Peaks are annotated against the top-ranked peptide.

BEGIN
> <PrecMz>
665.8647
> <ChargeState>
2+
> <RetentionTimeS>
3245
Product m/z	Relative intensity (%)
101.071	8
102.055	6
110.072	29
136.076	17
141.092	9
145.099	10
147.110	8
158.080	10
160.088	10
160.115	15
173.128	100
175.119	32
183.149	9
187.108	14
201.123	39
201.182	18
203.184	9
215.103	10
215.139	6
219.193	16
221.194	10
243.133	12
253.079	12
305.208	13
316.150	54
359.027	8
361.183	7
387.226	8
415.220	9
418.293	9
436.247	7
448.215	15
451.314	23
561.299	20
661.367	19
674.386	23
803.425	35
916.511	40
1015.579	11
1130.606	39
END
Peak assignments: 175.119: y1+; 361.183: y3+; 448.215: y4+; 561.299: y5+; 674.386: y6+; 803.425: y7+; 916.511: y8+; 1015.579: y9+; 1130.606: y10+; 201.123: b2+; 316.150: b3+; 415.220: b4+; 173.128: a2+; 387.226: a4+; 187.108: int VD-CO; 215.103: int VD; 215.139: int LE-CO; 243.133: int LE; 102.055: immonium E
Interpretation: TVDVLEIISGER
Estimated confidence: 0.99
Formula: C57H99N15O21
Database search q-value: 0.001
From protein: Uncharacterized protein (C7M84_004999, A0A3R7N3M1)
Protein positions: 293-304
Neutral mass: 1329.715 Da
Residues the ladder does not order: T1-V2, G10-E11

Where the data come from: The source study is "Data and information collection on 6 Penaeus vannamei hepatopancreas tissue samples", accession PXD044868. Taxon: Penaeus vannamei. The digest was prepared with trypsin. The spectra were recorded on Q Exactive HF.